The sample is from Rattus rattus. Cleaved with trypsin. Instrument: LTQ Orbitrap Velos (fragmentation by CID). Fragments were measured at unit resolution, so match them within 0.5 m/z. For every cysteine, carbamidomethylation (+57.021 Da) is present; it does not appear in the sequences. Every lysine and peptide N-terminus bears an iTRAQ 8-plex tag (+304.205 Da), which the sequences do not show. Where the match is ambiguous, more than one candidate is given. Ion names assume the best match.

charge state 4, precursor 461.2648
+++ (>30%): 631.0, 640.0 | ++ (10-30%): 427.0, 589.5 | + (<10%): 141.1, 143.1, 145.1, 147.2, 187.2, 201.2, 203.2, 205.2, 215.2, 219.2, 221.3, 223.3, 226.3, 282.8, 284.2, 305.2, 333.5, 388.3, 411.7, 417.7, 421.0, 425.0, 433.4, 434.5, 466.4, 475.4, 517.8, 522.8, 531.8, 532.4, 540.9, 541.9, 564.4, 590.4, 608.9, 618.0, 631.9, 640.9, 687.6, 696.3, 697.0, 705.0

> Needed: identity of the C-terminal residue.
Lysine [K].

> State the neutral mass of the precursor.
1841.030 Da. Working: subtract the proton mass 1.00728 from the m/z, then multiply by 4.

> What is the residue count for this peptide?
Number of residues: 10.

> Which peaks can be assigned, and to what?
226.3: y1++, 282.8: y2++, 475.4: b5++, 531.8: b6++, 564.4: y2+, 589.5: b7++, 631.0: b8-H2O++, 640.0: b8++, 696.3: b9++

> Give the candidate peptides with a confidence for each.
REEETLDTIK
Posterior probability: 0.99